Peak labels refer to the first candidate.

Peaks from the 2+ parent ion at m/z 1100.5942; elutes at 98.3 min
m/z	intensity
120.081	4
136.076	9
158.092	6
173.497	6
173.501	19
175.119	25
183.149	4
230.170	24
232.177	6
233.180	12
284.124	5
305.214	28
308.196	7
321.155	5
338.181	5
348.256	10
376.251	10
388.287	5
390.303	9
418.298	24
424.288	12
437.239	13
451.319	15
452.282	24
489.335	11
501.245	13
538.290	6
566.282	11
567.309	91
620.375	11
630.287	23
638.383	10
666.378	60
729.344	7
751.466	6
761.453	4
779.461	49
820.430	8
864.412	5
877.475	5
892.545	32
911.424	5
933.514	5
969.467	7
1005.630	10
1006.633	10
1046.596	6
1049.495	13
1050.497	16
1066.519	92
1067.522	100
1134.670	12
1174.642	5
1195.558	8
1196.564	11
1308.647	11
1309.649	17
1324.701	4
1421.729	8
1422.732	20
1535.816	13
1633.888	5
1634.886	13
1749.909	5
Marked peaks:
* 120.081 = immonium F
* 136.076 = immonium Y
* 158.092 = y_1-NH3
* 175.119 = y_1
* 305.214 = intact tag
* 308.196 = internal PPL
* 321.155 = y_2-NH3
* 338.181 = y_2
* 424.288 = a_1
* 437.239 = internal LEPP
* 452.282 = b_1
* 501.245 = y_3
* 566.282 = internal PPLEE
* 567.309 = b_2
* 630.287 = y_4
* 638.383 = a_3
* 666.378 = b_3
* 729.344 = internal PPLEEY
* 751.466 = a_4
* 761.453 = b_4-H2O
* 779.461 = b_4
* 892.545 = b_5
* 969.467 = y_7
* 1005.630 = b_6
* 1006.633 = b_6 isotope
* 1049.495 = y_8-NH3
* 1050.497 = y_8-NH3 isotope
* 1066.519 = y_8
* 1067.522 = y_8 isotope
* 1134.670 = b_7
* 1195.558 = y_9
* 1196.564 = y_9 isotope
* 1308.647 = y_10
* 1309.649 = y_10 isotope
* 1421.729 = y_11
* 1633.888 = y_13
Top candidate: (+304.21)-FDVILLEPPLEEYYR
P(correct): 0.99
Alternative assignments: none in contention
Modified residues: a TMTpro tag on the N-terminus; Calculated monoisotopic mass: 2199.1788 Da; Cleavages seen: 12 of 14; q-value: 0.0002; Observed mass: 2199.174 Da; Order not shown by the fragments: P9-E11

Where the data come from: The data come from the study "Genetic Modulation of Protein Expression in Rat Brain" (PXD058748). The sample material stems from Rattus norvegicus. Recorded for this sample: material: whole brain. Protease: trypsin. Recorded with HCD fragmentation (instrument: Orbitrap Fusion).